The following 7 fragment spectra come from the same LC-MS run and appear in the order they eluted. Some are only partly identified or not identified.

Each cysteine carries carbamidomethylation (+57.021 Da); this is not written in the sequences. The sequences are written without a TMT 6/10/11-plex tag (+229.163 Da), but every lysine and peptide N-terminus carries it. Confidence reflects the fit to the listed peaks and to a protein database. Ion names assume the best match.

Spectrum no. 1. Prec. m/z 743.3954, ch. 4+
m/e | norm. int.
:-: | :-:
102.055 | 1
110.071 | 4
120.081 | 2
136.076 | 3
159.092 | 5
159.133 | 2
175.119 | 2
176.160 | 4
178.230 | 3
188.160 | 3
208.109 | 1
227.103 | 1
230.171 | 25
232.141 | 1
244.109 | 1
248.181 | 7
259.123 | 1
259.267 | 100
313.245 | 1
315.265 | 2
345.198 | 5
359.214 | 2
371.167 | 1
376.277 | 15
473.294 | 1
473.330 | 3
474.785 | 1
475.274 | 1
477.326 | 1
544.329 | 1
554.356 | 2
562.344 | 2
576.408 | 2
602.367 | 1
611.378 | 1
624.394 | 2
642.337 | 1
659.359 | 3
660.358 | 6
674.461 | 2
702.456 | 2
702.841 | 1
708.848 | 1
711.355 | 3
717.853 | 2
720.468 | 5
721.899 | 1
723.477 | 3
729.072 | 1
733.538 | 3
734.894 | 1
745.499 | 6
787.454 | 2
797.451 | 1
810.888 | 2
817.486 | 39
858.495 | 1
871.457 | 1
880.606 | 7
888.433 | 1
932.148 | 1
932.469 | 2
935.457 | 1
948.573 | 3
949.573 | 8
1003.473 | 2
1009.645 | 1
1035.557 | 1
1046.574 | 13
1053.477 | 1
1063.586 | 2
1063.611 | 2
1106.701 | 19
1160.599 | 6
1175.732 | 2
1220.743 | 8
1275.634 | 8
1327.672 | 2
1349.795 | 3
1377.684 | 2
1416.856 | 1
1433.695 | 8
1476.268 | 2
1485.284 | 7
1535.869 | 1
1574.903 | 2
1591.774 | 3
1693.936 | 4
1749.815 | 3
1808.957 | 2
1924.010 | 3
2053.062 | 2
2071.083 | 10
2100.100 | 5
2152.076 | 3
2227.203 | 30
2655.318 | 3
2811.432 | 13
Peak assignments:
mz,ion
376.277,y1 +K
733.538,y2 +K
880.606,y3 +F
1009.645,y4 +E
1106.701,y5 +P
1220.743,y6 +N
1349.795,y7 +E
1535.869,y8 +W
1693.936,y10 +TG
1808.957,y11 +D
2152.076,y15
345.198,b1 +D
702.456,b2 +K
817.486,b3 +D
1160.599,b7
1275.634,b8 +D
1433.695,b10 +TG
602.367,y6-NH3++
674.461,a2
102.055,imm E
120.081,imm F
159.092,imm W
230.171,cleaved tag
Top candidate: DKDGGNN[Deamidated]DTGWENPEFKK with an M+2 precursor
Confidence: 65%
Competing matches: DKDGGN[Deamidated]NDTGWENPEFKK with an M+2 precursor 25%
Protein match: Oligopeptide ABC transporter periplasmic oligopeptide-binding protein OppA (oppA, A0A165B611)

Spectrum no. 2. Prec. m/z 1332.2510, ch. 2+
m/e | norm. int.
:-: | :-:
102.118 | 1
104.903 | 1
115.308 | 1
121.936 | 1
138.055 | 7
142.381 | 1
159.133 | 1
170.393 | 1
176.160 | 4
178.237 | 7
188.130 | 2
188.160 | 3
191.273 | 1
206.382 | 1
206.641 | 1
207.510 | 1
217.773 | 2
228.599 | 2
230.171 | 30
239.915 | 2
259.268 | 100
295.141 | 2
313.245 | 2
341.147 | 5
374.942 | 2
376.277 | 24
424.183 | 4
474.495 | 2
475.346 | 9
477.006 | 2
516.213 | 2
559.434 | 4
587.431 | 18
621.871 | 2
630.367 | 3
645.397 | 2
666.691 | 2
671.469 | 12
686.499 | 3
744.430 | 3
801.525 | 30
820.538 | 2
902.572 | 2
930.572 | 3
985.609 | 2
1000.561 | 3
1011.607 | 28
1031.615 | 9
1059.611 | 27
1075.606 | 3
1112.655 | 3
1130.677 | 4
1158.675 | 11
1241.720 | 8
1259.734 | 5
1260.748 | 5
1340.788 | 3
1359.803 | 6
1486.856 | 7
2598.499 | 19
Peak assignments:
mz,ion
376.277,y1 +K
475.346,y2 +V
1075.606,y8
587.431,b1 +K
686.499,b2 +V
801.525,b3 +D
930.572,b4 +E
1059.611,b5 +E
1158.675,b6 +V
1259.734,b7 +T
1486.856,b9 +VQ
671.469,y4-CH4SO
1011.607,y8-CH4SO
1112.655,y9-CH4SO
1241.720,b7-H2O
1340.788,b8-H2O
559.434,a1
902.572,a4
1031.615,a5
341.147,PGGE internal
230.171,cleaved tag
1260.748,b7 isotope
Top candidate: KVDEEVTVQTPGGEM[Oxidation]LVK with an M+1 precursor
Confidence: 98%
Modified residues: oxidation on M15
Calculated monoisotopic mass: 2661.4868 Da
Matched intensity: 55%
Bonds covered: 11 of 17
Protein match: Transcription elongation factor GreA (greA, P80240)
Residues the ladder does not order: V8-Q9, P11-L16

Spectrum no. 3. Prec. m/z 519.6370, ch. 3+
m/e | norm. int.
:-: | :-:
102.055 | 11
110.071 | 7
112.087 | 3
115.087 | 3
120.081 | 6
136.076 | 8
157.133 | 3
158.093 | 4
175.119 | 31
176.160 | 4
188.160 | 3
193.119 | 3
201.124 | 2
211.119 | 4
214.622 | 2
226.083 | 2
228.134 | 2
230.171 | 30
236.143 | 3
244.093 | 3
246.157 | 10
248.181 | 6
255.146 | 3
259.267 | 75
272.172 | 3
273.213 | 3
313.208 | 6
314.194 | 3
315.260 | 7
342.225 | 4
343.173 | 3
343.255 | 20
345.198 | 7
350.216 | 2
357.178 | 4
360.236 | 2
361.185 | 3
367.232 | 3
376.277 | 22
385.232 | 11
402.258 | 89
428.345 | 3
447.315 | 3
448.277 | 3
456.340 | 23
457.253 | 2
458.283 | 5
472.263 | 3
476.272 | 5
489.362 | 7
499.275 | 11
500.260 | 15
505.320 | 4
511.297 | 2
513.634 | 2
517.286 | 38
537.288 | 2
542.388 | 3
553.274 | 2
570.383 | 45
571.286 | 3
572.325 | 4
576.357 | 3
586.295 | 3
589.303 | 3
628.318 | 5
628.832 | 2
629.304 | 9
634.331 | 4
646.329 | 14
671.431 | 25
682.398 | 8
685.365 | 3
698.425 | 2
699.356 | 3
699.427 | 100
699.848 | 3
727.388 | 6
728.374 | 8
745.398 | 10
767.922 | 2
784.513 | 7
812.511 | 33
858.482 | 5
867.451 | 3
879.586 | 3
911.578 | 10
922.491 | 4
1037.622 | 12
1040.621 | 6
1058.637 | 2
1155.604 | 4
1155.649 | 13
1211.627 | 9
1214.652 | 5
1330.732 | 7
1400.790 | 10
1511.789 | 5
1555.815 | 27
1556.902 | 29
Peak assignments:
mz,ion
175.119,y1 +R
402.258,y3 +AR
517.286,y4 +N[Deamidated]
646.329,y5 +E
745.398,y6 +V
858.482,y7 +I
1214.652,y10 +LNE
343.255,b1 +L
456.340,b2 +L
570.383,b3 +N
699.427,b4 +E
812.511,b5 +I
911.578,b6 +V
1040.621,b7 +E
1155.649,b8 +N[Deamidated]
158.093,y1-NH3
313.208,y2-H2O
314.194,y2-NH3
385.232,y3-NH3
193.119,y3-NH3++
499.275,y4-H2O
500.260,y4-NH3
628.318,y5-H2O
629.304,y5-NH3
727.388,y6-H2O
728.374,y6-NH3
682.398,b4-NH3
315.260,a1
428.345,a2
542.388,a3
671.431,a4
784.513,a5
513.634,parent-H2O+++
1556.902,parent
226.083,NE-H2O internal
228.134,LN internal
244.093,NE internal
343.173,N[Deamidated]AR internal
357.178,LNE internal
102.055,imm E
112.087,imm R-NH3
230.171,cleaved tag
Top candidate: LLNEIVEN[Deamidated]ARR
Confidence: 99%
Modified residues: deamidation on N8
Calculated monoisotopic mass: 1555.8885 Da
Matched intensity: 66%
Bonds covered: 9 of 10
Residues the ladder does not order: A9-R10

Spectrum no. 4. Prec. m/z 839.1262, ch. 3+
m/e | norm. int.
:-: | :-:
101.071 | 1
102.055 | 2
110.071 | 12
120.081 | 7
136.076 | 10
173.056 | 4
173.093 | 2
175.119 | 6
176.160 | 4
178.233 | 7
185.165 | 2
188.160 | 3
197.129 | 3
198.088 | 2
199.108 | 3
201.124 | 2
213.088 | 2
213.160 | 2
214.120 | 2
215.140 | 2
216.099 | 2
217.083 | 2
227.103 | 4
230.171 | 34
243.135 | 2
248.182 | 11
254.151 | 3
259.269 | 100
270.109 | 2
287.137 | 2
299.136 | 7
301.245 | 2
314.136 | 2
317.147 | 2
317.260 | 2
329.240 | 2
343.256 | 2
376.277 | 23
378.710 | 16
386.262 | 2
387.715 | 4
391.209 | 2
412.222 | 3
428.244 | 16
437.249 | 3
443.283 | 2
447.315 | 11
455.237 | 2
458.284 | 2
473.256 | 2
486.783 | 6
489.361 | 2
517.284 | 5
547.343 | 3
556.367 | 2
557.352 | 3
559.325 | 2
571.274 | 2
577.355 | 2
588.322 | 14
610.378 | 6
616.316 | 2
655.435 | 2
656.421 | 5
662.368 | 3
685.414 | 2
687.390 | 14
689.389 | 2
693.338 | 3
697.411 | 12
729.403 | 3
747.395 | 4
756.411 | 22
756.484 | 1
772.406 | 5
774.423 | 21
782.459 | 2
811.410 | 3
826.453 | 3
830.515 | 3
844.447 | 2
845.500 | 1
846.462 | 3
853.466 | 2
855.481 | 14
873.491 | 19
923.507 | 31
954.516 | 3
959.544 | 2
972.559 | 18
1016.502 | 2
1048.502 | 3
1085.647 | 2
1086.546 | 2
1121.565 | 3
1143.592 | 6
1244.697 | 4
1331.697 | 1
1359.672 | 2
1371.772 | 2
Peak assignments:
mz,ion
376.277,y1 +K
447.315,y2 +A
610.378,y3 +Y
697.411,y4 +S
826.453,y5 +E
923.507,y6 +P
1143.592,y8 +GY
1359.672,y10 +SE
772.406,y12++ +LA
517.284,b3 +DTA
588.322,b4 +A
687.390,b5 +V
774.423,b6 +S
873.491,b7 +V
972.559,b8 +V
1085.647,b9 +L
756.411,b6-H2O
855.481,b7-H2O
845.500,a7
314.136,PES internal
102.055,imm E
136.076,imm Y
230.171,cleaved tag
Top candidate: DTAAVSVVLASEGYPESYAK
Confidence: 90%
Modified residues: only the fixed ones
Calculated monoisotopic mass: 2514.3259 Da
Matched intensity: 44%
Bonds covered: 15 of 19
Protein match: Phosphoribosylamine--glycine ligase (purD, P12039)
Residues the ladder does not order: D1-A3, S11-E12, G13-Y14

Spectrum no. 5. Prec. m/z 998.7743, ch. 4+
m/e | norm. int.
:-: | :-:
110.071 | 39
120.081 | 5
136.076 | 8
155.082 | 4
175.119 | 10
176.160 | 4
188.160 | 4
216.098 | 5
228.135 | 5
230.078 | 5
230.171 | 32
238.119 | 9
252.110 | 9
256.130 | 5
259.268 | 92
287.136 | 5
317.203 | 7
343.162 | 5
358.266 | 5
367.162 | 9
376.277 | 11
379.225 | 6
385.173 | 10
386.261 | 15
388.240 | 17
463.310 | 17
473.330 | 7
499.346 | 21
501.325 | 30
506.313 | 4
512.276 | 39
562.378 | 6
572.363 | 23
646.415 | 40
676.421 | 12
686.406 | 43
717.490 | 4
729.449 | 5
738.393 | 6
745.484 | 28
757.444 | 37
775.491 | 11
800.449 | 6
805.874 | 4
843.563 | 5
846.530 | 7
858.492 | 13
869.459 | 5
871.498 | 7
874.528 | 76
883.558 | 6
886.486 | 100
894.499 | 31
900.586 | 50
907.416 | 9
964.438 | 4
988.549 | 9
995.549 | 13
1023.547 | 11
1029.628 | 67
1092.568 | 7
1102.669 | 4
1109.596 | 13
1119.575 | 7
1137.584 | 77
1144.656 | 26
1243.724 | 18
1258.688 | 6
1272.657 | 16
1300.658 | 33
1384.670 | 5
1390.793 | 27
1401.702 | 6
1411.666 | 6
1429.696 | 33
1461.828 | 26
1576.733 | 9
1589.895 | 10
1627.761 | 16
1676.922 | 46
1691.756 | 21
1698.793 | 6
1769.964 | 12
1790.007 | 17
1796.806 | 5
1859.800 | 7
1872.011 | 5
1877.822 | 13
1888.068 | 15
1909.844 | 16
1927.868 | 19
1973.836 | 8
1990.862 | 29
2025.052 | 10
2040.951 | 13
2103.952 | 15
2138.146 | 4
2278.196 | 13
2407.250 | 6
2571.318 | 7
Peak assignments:
mz,ion
376.277,y1 +K
463.310,y2 +S
562.378,y3 +V
676.421,y4 +N
775.491,y5 +V
1102.669,y8 +DLV
386.261,b2 +GV
499.346,b3 +I
646.415,b4 +F
745.484,b5 +V
874.528,b6 +E
1258.688,b10
358.266,a2
717.490,a5
846.530,a6
110.071,imm H
120.081,imm F
136.076,imm Y
230.171,cleaved tag
Top candidate: GVIFVEPGTEVYEGM[Oxidation]IVGEHNRDNDLVVNVSK with an M+2 precursor
Confidence: 65%
Competing matches: GVIFVEPGTEVYEGM[Oxidation]IVGEHNRDN[Deamidated]DLVVNVSK with an M+1 precursor 15%; GVIFVEPGTEVYEGM[Oxidation]IVGEHN[Deamidated]RDNDLVVNVSK with an M+1 precursor 10%
Either deamidation, or the instrument picked a heavier isotope.
Protein match: Large ribosomal subunit assembly factor BipA (bipA, O07631)

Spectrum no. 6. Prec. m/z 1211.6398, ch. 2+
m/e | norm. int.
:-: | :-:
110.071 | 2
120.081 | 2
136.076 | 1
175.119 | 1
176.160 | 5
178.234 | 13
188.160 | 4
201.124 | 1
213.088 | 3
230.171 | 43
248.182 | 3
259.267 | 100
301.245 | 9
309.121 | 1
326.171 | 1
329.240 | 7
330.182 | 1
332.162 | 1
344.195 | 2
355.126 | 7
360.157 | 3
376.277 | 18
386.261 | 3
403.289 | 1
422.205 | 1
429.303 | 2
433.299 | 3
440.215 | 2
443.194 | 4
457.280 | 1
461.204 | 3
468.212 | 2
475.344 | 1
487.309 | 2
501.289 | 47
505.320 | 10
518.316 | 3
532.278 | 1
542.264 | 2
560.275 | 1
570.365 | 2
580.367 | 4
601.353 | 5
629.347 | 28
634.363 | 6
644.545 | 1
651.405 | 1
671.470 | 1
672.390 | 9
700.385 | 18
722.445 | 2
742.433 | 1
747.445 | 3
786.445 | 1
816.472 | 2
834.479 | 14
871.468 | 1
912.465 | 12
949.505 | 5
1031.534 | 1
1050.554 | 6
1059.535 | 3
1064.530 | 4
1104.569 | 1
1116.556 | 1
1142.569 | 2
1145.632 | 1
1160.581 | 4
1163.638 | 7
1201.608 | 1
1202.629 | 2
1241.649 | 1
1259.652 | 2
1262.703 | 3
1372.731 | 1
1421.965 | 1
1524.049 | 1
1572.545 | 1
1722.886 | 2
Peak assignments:
mz,ion
376.277,y1 +K
505.320,y2 +E
634.363,y3 +E
747.445,y4 +L
834.479,y5 +S
949.505,y6 +N[Deamidated]
1050.554,y7 +T
1163.638,y8 +L
1262.703,y9 +V
329.240,b1 +V
386.261,b2 +G
501.289,b3 +D
629.347,b4 +Q
700.385,b5 +A
912.465,b7 +PD
1059.535,b8 +F
1160.581,b9 +T
1259.652,b10 +V
1372.731,b11 +L
487.309,y2-H2O
816.472,y5-H2O
1145.632,y8-H2O
1142.569,b9-H2O
1241.649,b10-H2O
301.245,a1
601.353,a4
672.390,a5
1031.534,a8
1202.629,parent-H2O++
201.124,TV internal
213.088,PD internal
360.157,PDF internal
461.204,PDFT internal
560.275,PDFTV internal
120.081,imm F
230.171,cleaved tag
Top candidate: VGDQAPDFTVLTN[Deamidated]SLEEK
Confidence: 99%
Modified residues: deamidation on N13
Calculated monoisotopic mass: 2421.2681 Da
Matched intensity: 59%
Bonds covered: 16 of 17
Protein match: Thiol peroxidase (tpx, P80864)
Residues the ladder does not order: P6-D7

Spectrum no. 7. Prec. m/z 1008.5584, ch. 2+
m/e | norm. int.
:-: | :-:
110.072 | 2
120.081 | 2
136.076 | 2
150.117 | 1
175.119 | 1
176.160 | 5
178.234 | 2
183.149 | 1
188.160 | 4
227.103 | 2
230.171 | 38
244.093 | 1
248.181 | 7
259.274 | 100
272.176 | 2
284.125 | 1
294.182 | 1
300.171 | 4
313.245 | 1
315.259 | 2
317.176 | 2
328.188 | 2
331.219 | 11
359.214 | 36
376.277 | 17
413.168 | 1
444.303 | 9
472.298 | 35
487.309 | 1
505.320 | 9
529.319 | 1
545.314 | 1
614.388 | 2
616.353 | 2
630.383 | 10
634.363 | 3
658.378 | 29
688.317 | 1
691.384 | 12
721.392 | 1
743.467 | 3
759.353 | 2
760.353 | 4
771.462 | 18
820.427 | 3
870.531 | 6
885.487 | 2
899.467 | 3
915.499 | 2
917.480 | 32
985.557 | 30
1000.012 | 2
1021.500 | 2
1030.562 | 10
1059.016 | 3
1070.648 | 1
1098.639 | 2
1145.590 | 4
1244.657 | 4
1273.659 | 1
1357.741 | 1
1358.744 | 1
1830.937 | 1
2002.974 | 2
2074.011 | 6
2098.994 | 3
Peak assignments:
mz,ion
376.277,y1 +K
505.320,y2 +E
634.363,y3 +E
691.384,y4 +G
820.427,y5 +E
917.480,y6 +P
1030.562,y7 +I
1145.590,y8 +D
1244.657,y9 +V
1357.741,y10 +L
359.214,b1 +E
472.298,b2 +L
658.378,b3 +W
771.462,b4 +L
870.531,b5 +V
985.557,b6 +D
1098.639,b7 +I
487.309,y2-H2O
616.353,y3-H2O
899.467,y6-H2O
331.219,a1
444.303,a2
630.383,a3
743.467,a4
1070.648,a7
227.103,PE internal
272.176,LW-CO internal
284.125,PEG internal
300.171,LW internal
328.188,LVD internal
413.168,PEGE internal
230.171,cleaved tag
1358.744,y10 isotope
Top candidate: ELWLVDIPEGEEK with an M+1 precursor
Confidence: 99%
Modified residues: only the fixed ones
Calculated monoisotopic mass: 2014.1029 Da
Matched intensity: 67%
Bonds covered: 12 of 12
Protein match: Probable 6-phospho-beta-glucosidase (licH, P46320)
Residues the ladder does not order: none

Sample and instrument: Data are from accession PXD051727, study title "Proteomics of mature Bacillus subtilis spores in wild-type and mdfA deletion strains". Organism(s): Bacillus subtilis PY79. Recorded for this sample: strain: PY79; material: mature spores; extract: high pH reversed-phase peptide fraction; fraction: 3. Digestion of the proteins employed trypsin. Measured on Orbitrap Fusion.